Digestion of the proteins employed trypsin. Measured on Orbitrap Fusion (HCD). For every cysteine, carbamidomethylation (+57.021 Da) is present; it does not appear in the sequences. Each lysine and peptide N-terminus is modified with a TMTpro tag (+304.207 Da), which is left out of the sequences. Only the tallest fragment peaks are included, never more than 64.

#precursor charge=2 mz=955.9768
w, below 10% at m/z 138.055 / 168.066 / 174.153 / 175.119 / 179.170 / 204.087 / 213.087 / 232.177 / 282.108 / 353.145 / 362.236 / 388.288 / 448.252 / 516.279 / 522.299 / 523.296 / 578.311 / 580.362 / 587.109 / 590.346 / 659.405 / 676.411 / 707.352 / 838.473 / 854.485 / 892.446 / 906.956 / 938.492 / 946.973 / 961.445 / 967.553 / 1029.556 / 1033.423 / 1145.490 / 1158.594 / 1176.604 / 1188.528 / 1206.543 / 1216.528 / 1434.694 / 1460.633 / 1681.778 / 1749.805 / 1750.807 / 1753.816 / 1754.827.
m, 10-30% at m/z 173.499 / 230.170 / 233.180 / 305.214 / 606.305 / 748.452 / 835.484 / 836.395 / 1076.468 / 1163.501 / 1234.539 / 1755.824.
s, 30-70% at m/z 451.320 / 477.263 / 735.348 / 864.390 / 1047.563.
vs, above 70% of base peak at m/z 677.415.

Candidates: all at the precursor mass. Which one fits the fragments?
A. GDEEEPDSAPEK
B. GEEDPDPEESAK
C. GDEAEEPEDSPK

The answer is A. Matched b and y ions by option: 18 for A, 5 for B and 6 for C.

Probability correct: 99%
Labelled peaks:
ion	m/z
y_3	677.415
b_5	864.390
y_1	451.320
y_7	1047.563
b_2	477.263
b_4	735.348
y_5	835.484
b_7	1076.468
b_9	1234.539
whole tag	305.214
b_8	1163.501
b_3	606.305
y_4	748.452
a_5	836.395
a_4	707.352
b_1	362.236
b_8-18	1145.490
b_9-18	1216.528
parent-18^2	946.973
a_3	578.311
a_9	1206.543
y_2	580.362
y_3-18	659.405
y_8	1176.604
y_7-18	1029.556
y_8-18	1158.594
b_11	1460.633
internal PD	213.087
b_6	961.445
y_10	1434.694